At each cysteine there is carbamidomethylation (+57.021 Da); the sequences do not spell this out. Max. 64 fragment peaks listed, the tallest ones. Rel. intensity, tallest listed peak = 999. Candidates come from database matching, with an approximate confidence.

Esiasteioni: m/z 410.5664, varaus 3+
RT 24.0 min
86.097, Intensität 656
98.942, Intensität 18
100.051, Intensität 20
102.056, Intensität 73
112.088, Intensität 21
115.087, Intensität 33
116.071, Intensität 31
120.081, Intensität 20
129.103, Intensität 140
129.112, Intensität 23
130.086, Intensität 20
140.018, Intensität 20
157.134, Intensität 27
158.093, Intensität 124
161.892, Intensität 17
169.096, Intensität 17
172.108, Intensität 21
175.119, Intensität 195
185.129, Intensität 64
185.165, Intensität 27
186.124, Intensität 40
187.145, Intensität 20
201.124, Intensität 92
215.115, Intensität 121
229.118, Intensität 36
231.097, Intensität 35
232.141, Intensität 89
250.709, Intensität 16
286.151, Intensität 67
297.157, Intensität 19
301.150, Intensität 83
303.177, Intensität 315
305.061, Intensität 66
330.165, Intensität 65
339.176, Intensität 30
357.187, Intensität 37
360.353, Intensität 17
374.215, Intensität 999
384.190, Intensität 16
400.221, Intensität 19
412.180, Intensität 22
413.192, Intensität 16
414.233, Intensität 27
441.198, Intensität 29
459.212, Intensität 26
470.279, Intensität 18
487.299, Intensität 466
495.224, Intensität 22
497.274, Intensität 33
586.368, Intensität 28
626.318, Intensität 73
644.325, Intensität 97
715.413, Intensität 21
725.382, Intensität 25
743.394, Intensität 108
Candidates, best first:
1. GKDITEVIAAGR (firm)
Elemental formula: C52H92N16O18
Neutral mass: 1228.677 Da
Fragment matches: 86.097 immonium L/I, 102.056 immonium E, 112.088 immonium R-17, 129.112 immonium R, 157.134 int IA-28, 158.093 y1-17, 169.096 b2-17, 175.119 y1, 185.129 int IA, 186.124 b2, 201.124 int DI-28, 215.115 y2-17, 229.118 int DI, 231.097 int TE, 232.141 y2, 286.151 y3-17, 301.150 b3, 303.177 y3, 330.165 int DIT, 357.187 y4-17, 374.215 y4, 400.221 y8-17^2, 414.233 b4, 459.212 int DITE, 487.299 y5, 497.274 b5-18, 586.368 y6, 626.318 b6-18, 644.325 b6, 715.413 y7, 725.382 b7-18, 743.394 b7

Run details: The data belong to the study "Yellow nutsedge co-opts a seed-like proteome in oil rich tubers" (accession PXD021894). Experimental condition: organism: Cyperus esculentus var. sativus. Proteolysis: trypsin. The instrument in this experiment was Q Exactive HF; ions were fragmented by HCD.